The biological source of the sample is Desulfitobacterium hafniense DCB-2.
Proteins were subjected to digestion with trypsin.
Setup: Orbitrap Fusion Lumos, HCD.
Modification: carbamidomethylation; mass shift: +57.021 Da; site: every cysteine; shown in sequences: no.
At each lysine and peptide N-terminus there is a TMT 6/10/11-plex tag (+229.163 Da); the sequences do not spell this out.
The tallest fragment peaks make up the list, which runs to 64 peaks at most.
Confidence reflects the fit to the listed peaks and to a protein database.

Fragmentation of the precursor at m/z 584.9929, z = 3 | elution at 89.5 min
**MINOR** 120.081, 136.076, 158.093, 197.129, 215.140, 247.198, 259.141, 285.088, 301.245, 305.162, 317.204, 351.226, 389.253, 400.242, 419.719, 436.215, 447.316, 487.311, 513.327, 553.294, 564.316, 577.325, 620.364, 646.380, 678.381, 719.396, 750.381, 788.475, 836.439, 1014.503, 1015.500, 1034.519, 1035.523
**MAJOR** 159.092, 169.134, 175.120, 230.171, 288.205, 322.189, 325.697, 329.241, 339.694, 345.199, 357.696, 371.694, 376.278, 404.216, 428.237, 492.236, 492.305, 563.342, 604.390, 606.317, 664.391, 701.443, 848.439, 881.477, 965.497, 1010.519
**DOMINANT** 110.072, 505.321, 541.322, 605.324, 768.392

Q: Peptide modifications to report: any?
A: Modifications to report: none.

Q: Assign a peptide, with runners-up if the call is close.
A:
1) VYATWDSPVEK | 99%

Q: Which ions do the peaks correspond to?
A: 505.321 y2+; 664.391 b4+; 230.171 intact tag; 159.092 immonium W; 604.390 y3+; 563.342 b3+; 376.278 y1+; 701.443 y4+; 965.497 b6+; 492.305 b2+; 329.241 b1+; 136.076 immonium Y; 646.380 b4-H2O+; 351.226 y4++; 301.245 a1+; 487.311 y2-H2O+; 788.475 y5+; 1035.523 b7-H2O+ isotope; 1034.519 b7-H2O+
Probable second peptide in the scan: DM(ox)LHEIYSELTR (3+, m/z 584.64): 175.120 y1+; 389.253 y3+; 492.236 b2+; 605.324 b3+; 768.392 y6+; 881.477 y7+; 1010.519 y8+